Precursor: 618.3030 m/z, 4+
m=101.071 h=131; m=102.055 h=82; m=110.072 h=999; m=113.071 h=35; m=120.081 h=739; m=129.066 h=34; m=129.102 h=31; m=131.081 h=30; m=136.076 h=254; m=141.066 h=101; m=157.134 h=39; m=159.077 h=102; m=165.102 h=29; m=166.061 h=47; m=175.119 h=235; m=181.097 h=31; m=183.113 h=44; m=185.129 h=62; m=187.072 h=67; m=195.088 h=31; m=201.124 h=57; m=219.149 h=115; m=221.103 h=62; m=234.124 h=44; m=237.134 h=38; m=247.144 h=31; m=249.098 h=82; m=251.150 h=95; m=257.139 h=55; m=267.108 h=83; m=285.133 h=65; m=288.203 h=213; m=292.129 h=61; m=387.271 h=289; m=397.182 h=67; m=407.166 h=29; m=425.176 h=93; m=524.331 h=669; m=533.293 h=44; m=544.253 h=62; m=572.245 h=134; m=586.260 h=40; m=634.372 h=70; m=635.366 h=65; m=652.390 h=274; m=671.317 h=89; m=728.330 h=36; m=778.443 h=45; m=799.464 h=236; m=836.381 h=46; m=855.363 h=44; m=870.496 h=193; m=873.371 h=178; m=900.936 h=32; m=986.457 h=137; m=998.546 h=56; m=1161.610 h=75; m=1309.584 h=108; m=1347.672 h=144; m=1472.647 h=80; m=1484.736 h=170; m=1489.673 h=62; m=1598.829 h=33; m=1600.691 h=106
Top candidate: GTEHFVSDLHGEYQAFQHVLR, 99%
PTMs: none
Elemental formula: C111H160N32O33
Calculated mass: 2469.1826 Da
Matched intensity: 89%
Backbone bonds with an ion: 16 of 20
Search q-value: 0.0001
Taxon: Bacillus subtilis
Observed mass: 2469.183 Da
Order not shown by the fragments: G1-T2, E3-H4, S7-D8, G11-E12
Ion assignments: immonium Q at 101.07 | immonium E at 102.06 | immonium H at 110.07 | immonium F at 120.08 | a2 at 131.08 | immonium Y at 136.08 | b2-H2O at 141.07 | b2 at 159.08 | y1 at 175.12 | int(GE) at 187.07 | int(HG) at 195.09 | int(FV-CO) at 219.15 | int(HV) at 237.13 | int(FV) at 247.14 | int(EH-H2O) at 249.10 | int(LH) at 251.15 | int(HF-CO) at 257.14 | int(EH) at 267.11 | int(HF) at 285.13 | y2 at 288.20 | int(YQ) at 292.13 | y3 at 387.27 | a4 at 397.18 | b4-H2O at 407.17 | b4 at 425.18 | y4 at 524.33 | a5 at 544.25 | b5 at 572.25 | y5-NH3 at 635.37 | y5 at 652.39 | b6 at 671.32 | b19^3+ at 728.33 | y6 at 799.46 | b15^2+ at 836.38 | b8-H2O at 855.36 | y7 at 870.50 | b8 at 873.37 | b9 at 986.46 | y8 at 998.55 | y9 at 1161.61 | b12 at 1309.58 | y11 at 1347.67 | b13 at 1472.65 | y12 at 1484.74 | b14 at 1600.69

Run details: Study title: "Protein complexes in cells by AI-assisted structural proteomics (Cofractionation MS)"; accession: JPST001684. Sample origin: Bacillus subtilis subsp. subtilis str. 168. Sample conditions: strain: 168. The proteins underwent trypsin digestion. Acquisition instrument: Q Exactive.